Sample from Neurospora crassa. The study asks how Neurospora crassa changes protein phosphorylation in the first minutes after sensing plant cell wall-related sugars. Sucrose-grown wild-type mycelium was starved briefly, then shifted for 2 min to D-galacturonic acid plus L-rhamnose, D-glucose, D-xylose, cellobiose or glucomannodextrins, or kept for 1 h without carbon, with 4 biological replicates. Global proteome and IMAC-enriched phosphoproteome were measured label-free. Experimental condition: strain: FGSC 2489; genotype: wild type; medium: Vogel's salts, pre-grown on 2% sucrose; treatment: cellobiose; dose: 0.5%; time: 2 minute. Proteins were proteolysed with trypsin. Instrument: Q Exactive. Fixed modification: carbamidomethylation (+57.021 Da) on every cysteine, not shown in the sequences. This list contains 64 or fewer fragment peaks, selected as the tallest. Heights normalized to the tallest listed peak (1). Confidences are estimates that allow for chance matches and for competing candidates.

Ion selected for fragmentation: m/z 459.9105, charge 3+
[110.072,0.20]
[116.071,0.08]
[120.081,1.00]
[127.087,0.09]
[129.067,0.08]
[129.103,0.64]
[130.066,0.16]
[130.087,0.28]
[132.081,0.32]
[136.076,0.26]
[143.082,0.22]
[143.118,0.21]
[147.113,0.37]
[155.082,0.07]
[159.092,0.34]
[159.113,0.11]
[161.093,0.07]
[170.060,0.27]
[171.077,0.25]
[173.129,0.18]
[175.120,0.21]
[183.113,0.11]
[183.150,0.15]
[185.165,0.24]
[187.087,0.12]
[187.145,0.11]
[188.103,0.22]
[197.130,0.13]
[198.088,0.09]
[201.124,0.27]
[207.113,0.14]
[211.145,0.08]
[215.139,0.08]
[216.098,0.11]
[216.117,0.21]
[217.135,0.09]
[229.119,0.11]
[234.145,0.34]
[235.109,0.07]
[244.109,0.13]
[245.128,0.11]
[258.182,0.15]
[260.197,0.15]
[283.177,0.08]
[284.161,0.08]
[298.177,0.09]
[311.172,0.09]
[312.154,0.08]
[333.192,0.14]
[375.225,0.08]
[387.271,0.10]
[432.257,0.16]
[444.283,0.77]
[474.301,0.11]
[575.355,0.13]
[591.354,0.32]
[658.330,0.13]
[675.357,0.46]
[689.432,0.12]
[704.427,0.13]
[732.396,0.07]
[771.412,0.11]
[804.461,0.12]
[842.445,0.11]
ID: ISTSFALSTHWK - almost certain
Chemical formula: C64H96N16O18 | Theoretical neutral mass: 1376.7089 Da | Intensity explained: 33% | From protein: Sugar phosphate phosphatase (NCU07814, Q7S042) | Location: 116-127 | Protein's organism: Neurospora crassa | Residues whose order the peaks leave open: I1-S2, T3-F5, S8-H10
Annotated peaks: {"147.113": "y1 +K", "333.192": "y2 +W", "658.330": "y5 +STH", "771.412": "y6 +L", "842.445": "y7 +A", "201.124": "b2 +IS", "129.103": "y1-H2O", "130.087": "y1-NH3", "183.113": "b2-H2O", "284.161": "b3-H2O", "173.129": "a2", "110.072": "Imm-H", "120.081": "Imm-F", "159.092": "Imm-W"}